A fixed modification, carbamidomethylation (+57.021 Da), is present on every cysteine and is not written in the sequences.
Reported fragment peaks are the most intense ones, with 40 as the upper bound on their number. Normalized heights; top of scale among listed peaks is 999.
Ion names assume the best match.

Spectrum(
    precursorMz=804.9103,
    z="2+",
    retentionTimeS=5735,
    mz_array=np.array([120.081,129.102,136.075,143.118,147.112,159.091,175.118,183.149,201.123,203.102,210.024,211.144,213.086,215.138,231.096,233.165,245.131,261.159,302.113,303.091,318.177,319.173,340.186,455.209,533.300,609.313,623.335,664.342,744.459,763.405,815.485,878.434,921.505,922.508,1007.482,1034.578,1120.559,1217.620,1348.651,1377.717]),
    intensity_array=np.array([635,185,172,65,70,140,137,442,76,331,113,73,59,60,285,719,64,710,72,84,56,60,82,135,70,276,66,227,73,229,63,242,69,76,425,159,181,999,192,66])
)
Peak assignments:
120.081  imm(F)
175.118  y1
183.149  int(PI-CO)
201.123  int(IS)
211.144  int(PI)
215.138  int(TI)
233.165  a2
245.131  int(LM)
261.159  b2
319.173  y3
340.186  int(PIE)
455.209  int(PIED)
533.300  y5
609.313  y11^2
664.342  y6
763.405  y7
878.434  y8
1007.482  y9
1120.559  y10
1217.620  y11
1348.651  y12
Peptide: FLMPIEDVMTISGR (0.99)
PTMs: none
Elemental formula: C71H117N17O21S2
Monoisotopic mass: 1607.8051 Da
Observed mass: 1607.806 Da
Termini: one end was not made by the enzyme
Stretches of unproven order: F1-L2, T10-I11, S12-G13

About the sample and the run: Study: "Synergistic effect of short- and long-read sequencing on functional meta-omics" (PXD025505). The sample: organism: human gut metagenome; material: feces; clinical group: healthy; extract: protein fraction from sequential DNA/RNA/protein extraction, in-gel tryptic digest. Enzymatic digestion was performed using trypsin. Instrument = Q Exactive HF.